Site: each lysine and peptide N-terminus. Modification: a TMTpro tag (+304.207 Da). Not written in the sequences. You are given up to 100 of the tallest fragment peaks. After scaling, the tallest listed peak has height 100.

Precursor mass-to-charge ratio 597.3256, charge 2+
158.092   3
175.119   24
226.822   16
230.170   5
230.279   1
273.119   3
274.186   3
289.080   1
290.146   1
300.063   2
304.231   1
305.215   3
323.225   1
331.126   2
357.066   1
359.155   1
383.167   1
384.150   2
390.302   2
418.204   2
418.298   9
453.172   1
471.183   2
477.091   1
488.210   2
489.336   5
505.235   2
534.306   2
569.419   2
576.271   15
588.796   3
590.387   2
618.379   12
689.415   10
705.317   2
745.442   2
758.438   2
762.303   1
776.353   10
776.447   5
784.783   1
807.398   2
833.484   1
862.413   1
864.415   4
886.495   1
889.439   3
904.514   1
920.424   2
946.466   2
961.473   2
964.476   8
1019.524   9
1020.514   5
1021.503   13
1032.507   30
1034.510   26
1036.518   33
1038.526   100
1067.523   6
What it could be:
#1 LAEASQDR, 0.99
Modifications: only the fixed ones; Formula: C43[13C]7H85N13[15N]2O18; Precursor mass error: -0.5 ppm; Backbone bonds with an ion: 7 of 7; Neutral mass: 1192.637 Da
Fragment matches: 175.119 y1, 576.271 y5, 618.379 b3, 689.415 b4, 776.353 y7, 1019.524 b7, 418.298 b1, 776.447 b5, 489.336 b2, 158.092 y1-NH3, 273.119 y2-NH3, 305.215 tag ion, 705.317 y6, 390.302 a1, 418.204 y3, 505.235 y4, 758.438 b5-H2O, 331.126 int(SQD), 488.210 y4-NH3, 590.387 a3, 290.146 y2, 359.155 int(AEAS), 886.495 b6-H2O, 904.514 b6

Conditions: The digest was prepared with trypsin. The mass spectrometer used for acquisition was Orbitrap Fusion Lumos.